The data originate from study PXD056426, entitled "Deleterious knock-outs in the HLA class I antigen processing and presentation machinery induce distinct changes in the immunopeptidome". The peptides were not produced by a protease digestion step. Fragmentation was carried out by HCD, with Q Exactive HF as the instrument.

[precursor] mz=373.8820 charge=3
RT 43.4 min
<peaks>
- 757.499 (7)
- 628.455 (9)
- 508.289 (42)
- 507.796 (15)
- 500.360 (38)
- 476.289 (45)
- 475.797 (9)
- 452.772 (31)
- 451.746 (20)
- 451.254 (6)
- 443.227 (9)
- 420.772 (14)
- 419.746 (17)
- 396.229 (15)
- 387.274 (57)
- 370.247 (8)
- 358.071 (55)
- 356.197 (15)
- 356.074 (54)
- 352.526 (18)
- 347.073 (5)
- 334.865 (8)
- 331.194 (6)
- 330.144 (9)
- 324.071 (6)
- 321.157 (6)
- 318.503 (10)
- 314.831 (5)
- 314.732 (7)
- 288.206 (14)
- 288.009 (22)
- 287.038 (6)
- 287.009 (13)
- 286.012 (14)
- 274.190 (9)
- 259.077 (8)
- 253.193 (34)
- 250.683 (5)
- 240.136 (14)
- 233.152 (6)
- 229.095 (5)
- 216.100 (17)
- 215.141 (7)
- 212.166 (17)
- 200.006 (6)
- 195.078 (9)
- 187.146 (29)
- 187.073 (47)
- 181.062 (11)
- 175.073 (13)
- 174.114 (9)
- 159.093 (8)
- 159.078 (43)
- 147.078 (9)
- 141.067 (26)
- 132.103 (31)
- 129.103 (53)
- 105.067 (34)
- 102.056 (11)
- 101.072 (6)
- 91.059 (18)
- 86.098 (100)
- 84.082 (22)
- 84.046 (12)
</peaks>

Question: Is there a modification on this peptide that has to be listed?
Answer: Yes; oxidation on M3.

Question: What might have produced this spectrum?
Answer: {"SQM(ox)EKIVRI": 0.99}

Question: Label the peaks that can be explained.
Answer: imm(E-H2O) 84.046, imm(K-NH3) 84.082, imm(L/I) 86.098, imm(Q) 101.072, imm(E) 102.056, y1 132.103, b2 216.100, y4²⁺ 250.683, y2 288.206, y5²⁺ 314.732, y3-NH3 370.247, y3 387.274, y7-CH4SO²⁺ 420.772, y7²⁺ 452.772, y4 500.360, y8-H2O²⁺ 507.796, y8-NH3²⁺ 508.289, y5 628.455, y6 757.499

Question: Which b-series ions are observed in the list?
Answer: b2.

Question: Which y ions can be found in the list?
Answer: y1, y2, y3, y4, y5, y6 and y7.

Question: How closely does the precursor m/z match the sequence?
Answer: With a calculated m/z of 373.8779, the error comes to +11.0 ppm.

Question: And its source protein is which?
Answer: Aspartate aminotransferase, cytoplasmic (GOT1, P17174), residues 286 to 294.